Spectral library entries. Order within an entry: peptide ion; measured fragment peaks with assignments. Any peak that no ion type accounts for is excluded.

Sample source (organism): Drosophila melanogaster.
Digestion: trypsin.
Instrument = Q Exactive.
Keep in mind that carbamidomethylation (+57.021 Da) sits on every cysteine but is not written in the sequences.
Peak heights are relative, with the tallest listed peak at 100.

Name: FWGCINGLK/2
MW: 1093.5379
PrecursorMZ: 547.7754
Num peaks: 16
120.081 46 immonium F
129.102 6 y1-H2O
130.086 3 y1-NH3
147.112 3 y1
159.092 13 immonium W
260.196 2 y2
306.161 24 a2
317.217 4 y3
334.156 10 b2
431.260 6 y4
465.728 9 y8-NH3 2+
544.345 6 y5
704.367 8 y6
744.369 3 y7-NH3
761.396 100 y7
947.467 14 y8
Assignment confidence: 99%

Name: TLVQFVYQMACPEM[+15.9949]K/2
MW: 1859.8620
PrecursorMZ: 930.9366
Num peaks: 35
136.075 10 immonium Y
147.113 7 y1
187.144 57 a2
215.139 75 b2
228.134 35 internal VQ
276.135 12 y2-H2O
292.130 8 internal YQ
294.147 19 y2
314.207 22 b3
374.137 7 internal PEM[+15.9949]
375.202 32 internal VQF
442.267 15 b4
456.245 36 y4-CH4SO
520.243 100 y4
561.339 8 a5
571.324 13 b5-H2O
572.313 8 b5-NH3
589.332 20 b5
616.275 17 y5-CH4SO
670.389 9 b6-H2O
680.275 31 y5
687.313 9 y6-CH4SO
688.406 9 b6
751.311 28 y6
818.350 15 y7-CH4SO
882.354 31 y7
993.377 8 y8-NH3
1010.407 22 y8
1109.476 28 y9-CH4SO
1173.469 76 y9
1208.542 21 y10-CH4SO
1272.544 20 y10
1355.617 13 y11-CH4SO
1419.619 23 y11
1529.649 8 y12-H2O
Assignment confidence: 99%

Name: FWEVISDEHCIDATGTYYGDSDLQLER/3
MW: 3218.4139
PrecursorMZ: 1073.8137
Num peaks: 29
120.081 18 immonium F
136.076 20 immonium Y
159.091 10 immonium W
175.119 10 y1
304.161 6 y2
306.160 27 a2
316.129 7 internal WE
334.155 45 b2
415.198 7 internal WEV
417.246 10 y3
463.197 39 b3
545.307 10 y4
562.265 18 b4
598.282 5 y10 2+
658.389 21 y5
675.347 4 b5
773.416 10 y6
860.448 33 y7
975.473 13 y8
1032.493 100 y9
1195.560 84 y10
1358.614 20 y11
1443.622 4 y25 2+
1516.687 7 y13
1531.636 8 b12
1602.671 6 b13
1843.782 11 b16-H2O
2545.051 5 y22
2657.111 8 b23-H2O
Assignment confidence: 99%

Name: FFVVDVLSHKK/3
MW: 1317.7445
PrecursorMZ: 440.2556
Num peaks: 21
110.072 6 immonium H
120.081 100 immonium F
129.102 8 y1-H2O
130.086 3 y1-NH3
147.113 2 y1
171.149 17 internal VV-CO
199.144 3 internal VV
219.149 11 internal FV-CO
225.098 1 internal SH
247.144 8 internal FV
266.163 2 internal HK
267.149 20 a2
275.206 2 y2
295.145 7 b2
314.171 5 internal VVD
412.266 2 y3
499.297 4 y4
512.812 3 y9 2+
612.379 10 y5
826.484 14 y7
925.539 12 y8
Assignment confidence: 99%